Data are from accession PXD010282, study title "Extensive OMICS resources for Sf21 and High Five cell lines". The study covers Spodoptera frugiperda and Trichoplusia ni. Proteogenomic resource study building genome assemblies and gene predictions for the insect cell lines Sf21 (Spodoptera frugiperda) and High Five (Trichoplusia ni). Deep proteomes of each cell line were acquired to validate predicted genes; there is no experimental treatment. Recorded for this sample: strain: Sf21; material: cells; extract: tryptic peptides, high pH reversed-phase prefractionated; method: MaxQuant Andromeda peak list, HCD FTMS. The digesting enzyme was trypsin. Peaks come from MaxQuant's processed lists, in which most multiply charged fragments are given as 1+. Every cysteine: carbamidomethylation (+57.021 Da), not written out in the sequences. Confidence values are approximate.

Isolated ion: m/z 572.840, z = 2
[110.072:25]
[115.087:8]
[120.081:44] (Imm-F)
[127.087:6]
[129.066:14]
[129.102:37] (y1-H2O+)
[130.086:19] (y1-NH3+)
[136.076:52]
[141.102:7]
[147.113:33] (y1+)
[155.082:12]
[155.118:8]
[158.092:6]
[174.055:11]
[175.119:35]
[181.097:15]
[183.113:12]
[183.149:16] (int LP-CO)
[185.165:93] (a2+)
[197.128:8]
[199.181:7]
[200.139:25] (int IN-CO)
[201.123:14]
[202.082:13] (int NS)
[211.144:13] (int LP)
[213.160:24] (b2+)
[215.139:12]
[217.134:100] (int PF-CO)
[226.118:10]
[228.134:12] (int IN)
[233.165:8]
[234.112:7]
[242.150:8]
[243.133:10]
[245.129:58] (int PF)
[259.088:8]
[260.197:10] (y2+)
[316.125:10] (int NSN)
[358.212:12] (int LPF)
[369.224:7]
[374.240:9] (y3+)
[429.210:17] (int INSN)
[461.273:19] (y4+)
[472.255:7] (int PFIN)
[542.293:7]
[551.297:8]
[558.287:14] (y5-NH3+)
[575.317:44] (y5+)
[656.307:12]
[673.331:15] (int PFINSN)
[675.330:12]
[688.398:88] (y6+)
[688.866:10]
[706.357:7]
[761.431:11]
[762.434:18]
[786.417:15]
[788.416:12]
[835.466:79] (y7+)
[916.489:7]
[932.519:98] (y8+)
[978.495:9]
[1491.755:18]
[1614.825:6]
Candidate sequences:
1. VLPFINSNIK: likely
2. VIPFINSNIK: unlikely
I/L variants: identical fragment masses.